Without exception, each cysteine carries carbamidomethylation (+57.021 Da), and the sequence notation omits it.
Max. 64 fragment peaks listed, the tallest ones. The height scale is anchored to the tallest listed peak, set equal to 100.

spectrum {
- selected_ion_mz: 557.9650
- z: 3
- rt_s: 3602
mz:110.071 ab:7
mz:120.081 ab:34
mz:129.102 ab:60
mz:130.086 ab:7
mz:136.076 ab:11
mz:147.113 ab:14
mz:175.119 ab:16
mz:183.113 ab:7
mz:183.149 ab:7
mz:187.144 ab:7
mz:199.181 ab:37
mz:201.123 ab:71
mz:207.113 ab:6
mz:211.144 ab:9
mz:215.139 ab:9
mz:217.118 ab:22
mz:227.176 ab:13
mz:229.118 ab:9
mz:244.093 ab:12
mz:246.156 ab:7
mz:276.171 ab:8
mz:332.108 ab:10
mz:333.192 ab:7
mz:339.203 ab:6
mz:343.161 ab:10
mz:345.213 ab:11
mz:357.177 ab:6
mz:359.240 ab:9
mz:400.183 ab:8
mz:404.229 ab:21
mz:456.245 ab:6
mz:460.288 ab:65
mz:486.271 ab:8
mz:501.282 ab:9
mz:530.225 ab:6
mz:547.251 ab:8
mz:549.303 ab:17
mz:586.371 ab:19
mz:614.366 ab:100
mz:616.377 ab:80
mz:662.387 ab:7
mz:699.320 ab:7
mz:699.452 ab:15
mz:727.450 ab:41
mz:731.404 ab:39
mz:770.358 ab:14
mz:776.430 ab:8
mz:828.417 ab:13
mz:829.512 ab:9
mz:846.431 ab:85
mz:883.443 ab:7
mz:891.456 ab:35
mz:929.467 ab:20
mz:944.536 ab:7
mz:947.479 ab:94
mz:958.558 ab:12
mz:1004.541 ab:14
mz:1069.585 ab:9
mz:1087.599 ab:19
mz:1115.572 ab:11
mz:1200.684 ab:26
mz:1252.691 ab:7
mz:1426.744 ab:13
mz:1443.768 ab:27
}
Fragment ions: y1 147.113 | y3^2+ 187.144 | y7 829.512 | y8 958.558 | y9 1087.599 | y10 1200.684 | y12 1443.768 | b2 229.118 | b3 343.161 | y1-H2O 129.102 | y1-NH3 130.086 | y9-H2O 1069.585 | y12-NH3 1426.744 | a2 201.123
Leading candidate: DINELEEAKQELIK
Match confidence: 99%
Modifications: none
Monoisotopic mass: 1670.8727 Da
Precursor error: +0.3 ppm
Bonds covered: 8 of 13
Stretches of unproven order: D1-I2, A8-E11

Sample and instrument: Protease: trypsin. Note that the instrument was Orbitrap Exploris 480.